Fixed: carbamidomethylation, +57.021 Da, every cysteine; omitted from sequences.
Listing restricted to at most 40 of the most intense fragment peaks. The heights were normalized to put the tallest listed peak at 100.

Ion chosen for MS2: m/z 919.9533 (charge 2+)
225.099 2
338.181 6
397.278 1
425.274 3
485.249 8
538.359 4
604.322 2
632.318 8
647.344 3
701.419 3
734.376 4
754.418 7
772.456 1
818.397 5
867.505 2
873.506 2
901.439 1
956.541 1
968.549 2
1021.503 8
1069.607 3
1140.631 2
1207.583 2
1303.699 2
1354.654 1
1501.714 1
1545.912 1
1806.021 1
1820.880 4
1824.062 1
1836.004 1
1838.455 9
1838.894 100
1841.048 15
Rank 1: SHIFFWTWSGNSLTR (prob. 0.99)
Modifications: none
Molecular formula: C87H119N23O22
Monoisotopic mass: 1837.8900 Da
Backbone bonds with an ion: 7 of 14
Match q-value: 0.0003
Protein match: Echinoderm microtubule-associated protein-like 4 (Eml4, Q3UMY5)
Position in protein: 442-456
Species: Mus musculus
Residues the ladder does not order: S1-H2, T7-W8, G10-R15
Fragment matches:
225.099: b2
338.181: b3
485.249: b4
604.322: a5
632.318: b5
647.344: y6
734.376: y7
818.397: b6
901.439: b7-18
1021.503: y9
1207.583: y10
1354.654: y11
1501.714: y12
1838.894: prec

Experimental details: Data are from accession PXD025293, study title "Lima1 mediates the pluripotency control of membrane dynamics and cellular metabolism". Source species: Mus musculus. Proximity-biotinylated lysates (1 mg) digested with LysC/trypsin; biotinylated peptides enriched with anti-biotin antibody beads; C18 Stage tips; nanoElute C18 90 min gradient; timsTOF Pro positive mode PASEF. Proteolysis was carried out with trypsin. Spectra were acquired on timsTOF Pro. The peak lists were processed by MaxQuant, which moves fragments of known charge to their 1+ m/z.